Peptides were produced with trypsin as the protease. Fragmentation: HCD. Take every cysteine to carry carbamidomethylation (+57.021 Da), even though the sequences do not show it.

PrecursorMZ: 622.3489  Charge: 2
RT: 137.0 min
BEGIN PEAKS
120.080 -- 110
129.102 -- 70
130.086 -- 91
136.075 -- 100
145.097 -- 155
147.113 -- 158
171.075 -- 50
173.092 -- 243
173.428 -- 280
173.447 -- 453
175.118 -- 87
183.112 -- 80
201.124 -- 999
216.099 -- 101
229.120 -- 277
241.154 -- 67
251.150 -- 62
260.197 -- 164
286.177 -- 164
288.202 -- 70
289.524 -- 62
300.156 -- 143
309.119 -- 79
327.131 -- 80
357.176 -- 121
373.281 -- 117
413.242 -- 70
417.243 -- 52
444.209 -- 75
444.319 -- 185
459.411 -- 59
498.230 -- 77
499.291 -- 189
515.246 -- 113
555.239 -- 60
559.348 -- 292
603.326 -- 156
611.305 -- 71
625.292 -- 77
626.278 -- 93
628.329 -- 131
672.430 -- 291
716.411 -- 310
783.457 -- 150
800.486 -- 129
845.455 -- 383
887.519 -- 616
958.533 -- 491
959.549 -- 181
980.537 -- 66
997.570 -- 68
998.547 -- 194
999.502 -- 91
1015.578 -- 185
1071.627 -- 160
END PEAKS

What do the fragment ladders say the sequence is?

Neutral precursor mass: 1242.683 Da, from m/z 622.3489 at charge 2+.

Start at 19.018 (water plus a proton) and follow the y series from the C-terminus:
y1 147.113: +128.095 = K
y2 260.197: +113.084 = L/I
y3 373.281: +113.084 = L/I
y4 444.319: +71.038 = A
y5 559.348: +115.029 = D
y6 672.430: +113.082 = L/I
y7 800.486: +128.056 = Q
y8 887.519: +87.033 = S
y9 1015.578: +128.059 = Q
MH+ minus the last y ion: 228.11 = a gap that fits D + L/I, or E + V, or M + P (order open)

b ladder as read from the N-terminus, with a proton (1.007) as the base:
b2 229.120: +228.113 = a gap that fits D + L/I, or E + V, or M + P (order open)
b3 357.176: +128.056 = Q
b4 444.209: +87.033 = S

Putting the steps together: [228.113]QSQLDALLK. This is not a full sequence. L = Leu or Ile.

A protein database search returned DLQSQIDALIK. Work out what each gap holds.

228.113: DL, 228.111 by calculation
Peptide mass: 1242.682 Da (calculated).

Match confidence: 0.99
Peak annotations: 129.102 (y1-H2O) | 130.086 (y1-NH3) | 147.113 (y1) | 201.124 (a2) | 216.099 (internal-QS) | 229.120 (b2) | 260.197 (y2) | 300.156 (internal-IDA) | 357.176 (b3) | 373.281 (y3) | 413.242 (internal-IDAL) | 444.209 (b4) | 444.319 (y4) | 499.291 (y9-H2O++) | 555.239 (b5-NH3) | 559.348 (y5) | 672.430 (y6) | 783.457 (y7-NH3) | 800.486 (y7) | 887.519 (y8) | 997.570 (y9-H2O) | 998.547 (y9-NH3) | 1015.578 (y9)